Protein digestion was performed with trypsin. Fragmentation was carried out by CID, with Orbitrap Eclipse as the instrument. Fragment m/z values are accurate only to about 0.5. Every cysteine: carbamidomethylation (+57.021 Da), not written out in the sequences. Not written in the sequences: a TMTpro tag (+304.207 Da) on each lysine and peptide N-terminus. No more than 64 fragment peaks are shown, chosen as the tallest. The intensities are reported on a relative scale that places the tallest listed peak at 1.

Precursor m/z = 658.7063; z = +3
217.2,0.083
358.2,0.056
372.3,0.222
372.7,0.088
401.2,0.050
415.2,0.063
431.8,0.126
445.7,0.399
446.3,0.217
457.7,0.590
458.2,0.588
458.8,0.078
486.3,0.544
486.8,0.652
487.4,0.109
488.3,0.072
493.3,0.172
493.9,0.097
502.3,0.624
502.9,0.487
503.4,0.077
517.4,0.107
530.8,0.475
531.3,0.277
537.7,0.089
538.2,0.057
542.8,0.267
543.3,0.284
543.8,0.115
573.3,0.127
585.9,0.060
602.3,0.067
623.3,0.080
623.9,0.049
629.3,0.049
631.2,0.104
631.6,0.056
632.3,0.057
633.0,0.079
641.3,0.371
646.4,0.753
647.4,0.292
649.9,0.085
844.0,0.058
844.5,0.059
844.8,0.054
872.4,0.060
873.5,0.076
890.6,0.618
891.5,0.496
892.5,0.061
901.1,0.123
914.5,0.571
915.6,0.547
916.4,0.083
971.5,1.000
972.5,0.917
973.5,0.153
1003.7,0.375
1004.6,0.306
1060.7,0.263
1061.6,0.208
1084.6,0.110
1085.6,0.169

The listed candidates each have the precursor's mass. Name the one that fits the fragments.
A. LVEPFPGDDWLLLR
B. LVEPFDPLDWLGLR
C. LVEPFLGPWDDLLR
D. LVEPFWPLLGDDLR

C, i.e. LVEPFLGPWDDLLR. b and y ions matched: 7 for A, 7 for B, 13 for C and 6 for D.

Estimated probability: 99%
What each peak is:
- b4(2+), 372.3
- y3, 401.2
- y7(2+), 457.7
- y8(2+), 486.3
- b2, 517.4
- b7(2+), 530.8
- y9(2+), 543.3
- y5, 631.2
- b3, 646.4
- b3 M+1, 647.4
- b12(2+), 844.0
- b5, 890.6
- y7, 914.5
- y8, 971.5
- b6, 1003.7
- b6 M+1, 1004.6
- b7, 1060.7
- b7 M+1, 1061.6
- y9, 1084.6